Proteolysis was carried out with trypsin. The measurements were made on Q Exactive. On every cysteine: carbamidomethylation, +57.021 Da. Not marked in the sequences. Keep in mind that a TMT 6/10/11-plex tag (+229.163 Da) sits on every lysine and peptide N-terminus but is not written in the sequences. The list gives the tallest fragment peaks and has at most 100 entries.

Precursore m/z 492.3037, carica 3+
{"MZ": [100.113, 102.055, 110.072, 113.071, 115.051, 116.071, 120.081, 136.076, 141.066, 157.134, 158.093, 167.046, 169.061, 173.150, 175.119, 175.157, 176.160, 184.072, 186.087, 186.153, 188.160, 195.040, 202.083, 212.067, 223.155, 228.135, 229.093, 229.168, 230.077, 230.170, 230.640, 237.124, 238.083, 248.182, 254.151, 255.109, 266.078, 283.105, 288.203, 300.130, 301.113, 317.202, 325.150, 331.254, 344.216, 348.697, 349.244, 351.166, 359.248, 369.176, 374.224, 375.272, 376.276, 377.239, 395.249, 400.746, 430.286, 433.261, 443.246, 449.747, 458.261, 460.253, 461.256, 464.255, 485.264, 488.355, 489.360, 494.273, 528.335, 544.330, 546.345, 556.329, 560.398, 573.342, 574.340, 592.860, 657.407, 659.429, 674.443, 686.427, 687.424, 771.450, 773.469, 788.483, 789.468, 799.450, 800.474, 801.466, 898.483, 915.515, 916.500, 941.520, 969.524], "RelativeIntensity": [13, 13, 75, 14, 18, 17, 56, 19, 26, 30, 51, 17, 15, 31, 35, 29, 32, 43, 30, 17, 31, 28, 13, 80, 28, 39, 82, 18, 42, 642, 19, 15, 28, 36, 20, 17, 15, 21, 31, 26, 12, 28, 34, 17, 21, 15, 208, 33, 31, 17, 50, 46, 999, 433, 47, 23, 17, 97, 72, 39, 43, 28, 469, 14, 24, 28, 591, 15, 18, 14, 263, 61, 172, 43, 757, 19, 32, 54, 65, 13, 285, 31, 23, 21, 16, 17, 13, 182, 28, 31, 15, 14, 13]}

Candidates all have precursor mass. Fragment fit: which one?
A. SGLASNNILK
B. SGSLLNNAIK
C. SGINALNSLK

Chosen: B (SGSLLNNAIK). Matched b and y ions by option: 4 for A, 12 for B and 4 for C.

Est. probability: 99%
What each peak is:
- 376.276: y1 +K
- 489.360: y2 +I
- 560.398: y3 +A
- 674.443: y4 +N
- 788.483: y5 +N
- 317.202: b1 +S
- 374.224: b2 +G
- 461.256: b3 +S
- 574.340: b4 +L
- 687.424: b5 +L
- 801.466: b6 +N
- 915.515: b7 +N
- 359.248: y1-NH3
- 657.407: y4-NH3
- 771.450: y5-NH3
- 443.246: b3-H2O
- 556.329: b4-H2O
- 898.483: b7-NH3
- 969.524: b8-NH3
- 433.261: a3
- 546.345: a4
- 659.429: a5
- 773.469: a6
- 158.093: internal NA-CO
- 186.087: internal NA
- 228.135: internal LN
- 229.093: internal NN
- 300.130: internal NNA
- 230.170: whole tag